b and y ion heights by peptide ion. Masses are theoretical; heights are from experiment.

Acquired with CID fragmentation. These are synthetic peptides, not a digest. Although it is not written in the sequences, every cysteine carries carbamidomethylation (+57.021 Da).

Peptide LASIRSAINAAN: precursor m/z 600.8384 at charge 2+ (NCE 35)
185.128 2 = b2
204.098 2 = y2
272.160 1 = b3
275.135 2 = y3
389.178 6 = y4
463.775 7 = b9^2
499.293 53 = b10^2
502.262 4 = y5
508.778 3 = y10^2
534.812 100 = b11^2
541.346 6 = b5
544.296 1 = y11^2
573.299 5 = y6
628.378 2 = b6
660.331 2 = y7
699.415 14 = b7
812.499 37 = b8
816.432 3 = y8
926.542 11 = b9
997.579 10 = b10
1016.548 3 = y10
1068.616 6 = b11

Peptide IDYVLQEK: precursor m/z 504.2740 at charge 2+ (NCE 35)
229.118 30 = b2
276.155 3 = y2
390.219 8 = y6^2
392.182 16 = b3
404.214 13 = y3
447.732 1 = y7^2
491.250 17 = b4
517.298 42 = y4
604.334 8 = b5
616.366 28 = y5
732.393 4 = b6
779.430 100 = y6
861.435 3 = b7
894.457 19 = y7

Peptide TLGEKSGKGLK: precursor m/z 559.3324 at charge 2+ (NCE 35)
215.139 16 = b2
260.197 5 = y2
272.160 7 = b3
317.218 19 = y3
359.235 6 = y7^2
401.203 14 = b4
445.313 4 = y4
452.267 100 = y9^2
486.280 13 = b10^2
502.335 19 = y5
508.809 31 = y10^2
529.298 2 = b5
589.367 37 = y6
616.330 9 = b6
673.352 3 = b7
717.462 24 = y7
801.446 17 = b8
846.504 5 = y8
858.468 4 = b9
903.526 66 = y9
971.552 32 = b10

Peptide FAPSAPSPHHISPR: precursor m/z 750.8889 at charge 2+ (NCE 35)
272.172 1 = y2
359.204 6 = y3
422.233 2 = y7^2
446.719 2 = b9^2
472.288 4 = y4
474.235 4 = b5
514.275 7 = y9^2
549.794 6 = y10^2
593.310 1 = y11^2
609.347 6 = y5
641.836 100 = y12^2
677.355 3 = y13^2
843.458 6 = y7
892.431 3 = b9
930.490 2 = y8
1027.543 45 = y9
1029.490 4 = b10
1098.580 2 = y10
1142.574 7 = b11
1185.612 2 = y11
1229.606 2 = b12
1282.665 2 = y12

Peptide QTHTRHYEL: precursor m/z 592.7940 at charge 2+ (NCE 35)
230.114 1 = b2
261.145 5 = y2
359.188 2 = y5^2
367.172 5 = b3
381.194 4 = b6^2
409.711 2 = y6^2
424.208 9 = y3
462.725 41 = b7^2
468.220 5 = b4
478.241 47 = y7^2
527.247 100 = b8^2
528.765 8 = y8^2
561.267 18 = y4
624.321 6 = b5
717.368 6 = y5
761.380 14 = b6
818.416 18 = y6
924.443 8 = b7
955.474 15 = y7
1053.486 1 = b8

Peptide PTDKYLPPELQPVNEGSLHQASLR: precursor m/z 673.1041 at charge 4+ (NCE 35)
408.219 2 = b7^2
437.565 1 = y12^3
442.230 1 = b4
456.257 1 = y8^2
469.916 16 = y13^3
484.767 1 = y9^2
512.602 2 = y14^3
521.266 6 = b9^2
550.297 2 = y15^3
574.331 2 = y5
577.808 7 = b10^2
605.293 1 = b5
606.310 6 = y11^2
625.662 3 = y17^3
641.838 18 = b11^2
655.844 5 = y12^2
658.013 45 = y18^3
695.708 3 = y19^3
704.371 100 = y13^2
706.029 25 = b19^3
711.390 2 = y6
718.377 18 = b6
739.898 1 = b13^2
768.400 10 = y14^2
815.430 3 = b7
824.474 1 = y7
824.942 10 = y15^2
831.103 3 = y22^3
864.785 2 = y23^3
889.952 3 = b16^2
937.990 6 = y17^2
986.516 2 = y18^2
1041.525 4 = b9
1154.609 2 = b10
1282.668 2 = b11

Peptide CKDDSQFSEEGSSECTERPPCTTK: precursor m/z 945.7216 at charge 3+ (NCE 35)
289.133 2 = b2
349.208 2 = y3
404.160 7 = b3
430.226 6 = y7^2
484.693 1 = b8^2
494.748 1 = y8^2
509.239 3 = y4
519.187 10 = b4
545.271 2 = y9^2
549.214 1 = b9^2
606.219 7 = b5
613.735 1 = b10^2
625.287 10 = y10^2
642.246 1 = b11^2
685.762 6 = b12^2
689.808 4 = y11^2
703.344 37 = y6
733.324 7 = y12^2
734.277 7 = b6
776.840 5 = y13^2
805.351 43 = y14^2
859.445 11 = y7
869.872 26 = y15^2
873.815 2 = b15^2
881.346 16 = b7
924.338 4 = b16^2
934.393 39 = y16^2
968.378 3 = b8
977.909 59 = y17^2
988.488 8 = y8
1051.444 60 = y18^2
1066.910 33 = b18^2
1089.536 6 = y9
1097.420 7 = b9
1115.437 12 = b19^2
1158.989 72 = y20^2
1216.502 51 = y21^2
1226.463 8 = b10
1243.978 5 = b21^2
1249.566 9 = y10
1274.016 100 = y22^2
1283.484 2 = b11
1294.502 6 = b22^2
1338.063 2 = y23^2
1345.026 3 = b23^2
1370.516 1 = b12
1378.609 1 = y11
1465.641 2 = y12
1586.591 2 = b14
1609.694 4 = y14
1976.712 2 = b17

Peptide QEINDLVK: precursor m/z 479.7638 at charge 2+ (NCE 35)
147.113 33 = y1
351.213 33 = y6^2
359.265 33 = y3
474.292 33 = y4
588.335 100 = y5
701.419 50 = y6